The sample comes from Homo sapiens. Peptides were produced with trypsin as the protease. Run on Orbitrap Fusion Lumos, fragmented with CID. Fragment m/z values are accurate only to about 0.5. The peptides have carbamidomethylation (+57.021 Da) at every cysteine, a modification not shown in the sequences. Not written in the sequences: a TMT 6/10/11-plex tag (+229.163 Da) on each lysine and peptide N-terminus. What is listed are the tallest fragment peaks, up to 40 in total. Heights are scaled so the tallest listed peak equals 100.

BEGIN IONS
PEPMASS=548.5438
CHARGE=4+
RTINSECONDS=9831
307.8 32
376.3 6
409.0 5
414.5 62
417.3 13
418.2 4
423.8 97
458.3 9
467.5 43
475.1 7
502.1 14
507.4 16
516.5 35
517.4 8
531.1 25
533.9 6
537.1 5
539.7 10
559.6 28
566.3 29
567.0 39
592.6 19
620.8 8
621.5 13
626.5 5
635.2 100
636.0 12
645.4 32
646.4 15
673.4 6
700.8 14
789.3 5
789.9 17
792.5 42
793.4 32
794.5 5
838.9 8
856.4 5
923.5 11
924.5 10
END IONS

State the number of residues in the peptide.
Peptide length = 15 residues.

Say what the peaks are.
307.8: b3²⁺; 417.3: y3; 418.2: y3+i; 423.8: b8³⁺; 467.5: b9³⁺; 502.1: b6²⁺; 516.5: y4 or b10³⁺; 531.1: y8²⁺; 566.3: b7²⁺; 592.6: b12³⁺; 635.2: b8²⁺; 645.4: y5; 646.4: y5+i; 700.8: b9²⁺; 789.3: y12²⁺; 792.5: y6; 923.5: y7

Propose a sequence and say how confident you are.
RLDLFQEHMFEVLER
ID confidence: 99%